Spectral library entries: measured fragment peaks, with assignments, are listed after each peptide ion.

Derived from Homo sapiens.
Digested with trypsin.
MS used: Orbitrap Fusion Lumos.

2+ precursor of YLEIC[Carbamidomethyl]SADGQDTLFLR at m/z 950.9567
175.119 = 12.92 (y1)
212.102 = 11.64
213.557 = 9.38
215.138 = 10.88 (int TL)
235.045 = 7.94
243.133 = 21.99 (int LE)
249.159 = 58.76 (a2)
251.657 = 7.17
277.155 = 66.13 (b2)
302.112 = 8.37
309.729 = 7.78
406.196 = 52.50 (b3)
412.183 = 15.41
413.368 = 7.54
430.193 = 21.35
435.274 = 14.30 (y3)
447.236 = 23.24
491.280 = 10.85
511.250 = 8.85
519.287 = 11.03 (b4)
571.324 = 13.26
594.304 = 27.86
649.407 = 23.62 (y5)
707.371 = 10.90
765.435 = 9.36
766.415 = 11.42
777.405 = 17.22
783.437 = 40.66
804.439 = 25.19
805.401 = 17.91
882.506 = 14.42
933.498 = 21.35
1064.536 = 42.49 (y9)
1135.571 = 33.13 (y10)
1222.606 = 69.39 (y11)
1276.873 = 10.80
1353.752 = 70.96
1382.637 = 100.00 (y12)
1495.713 = 33.83 (y13)
1624.759 = 26.23 (y14)
Posterior probability: 99%

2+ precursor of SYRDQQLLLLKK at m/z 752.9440
129.102 = 100.00 (y1-H2O)
130.086 = 11.23 (y1-NH3)
141.157 = 8.27
147.112 = 25.06 (y1)
175.119 = 14.96
178.195 = 11.90
185.718 = 6.90
212.499 = 8.97
227.175 = 10.41 (int LL)
242.187 = 29.08 (int LK)
244.163 = 7.45
260.198 = 11.06
275.178 = 8.36
275.209 = 41.34 (y2)
306.161 = 44.21
312.167 = 9.04
388.293 = 21.50 (y3)
438.213 = 10.03
446.221 = 15.28 (b7(2+))
488.767 = 9.25
494.247 = 9.81 (b8-NH3(2+))
502.762 = 16.48 (b8(2+))
522.230 = 13.98 (b4)
567.299 = 13.43
568.639 = 8.41
689.393 = 9.51
778.352 = 20.57 (b6)
891.441 = 35.86 (b7)
1004.525 = 72.07 (b8)
1089.620 = 20.55
1117.607 = 92.54 (b9)
1202.700 = 42.42 (a10)
1230.693 = 87.33 (b10)
1358.781 = 18.30 (b11)
1359.806 = 15.72
Posterior probability: 99%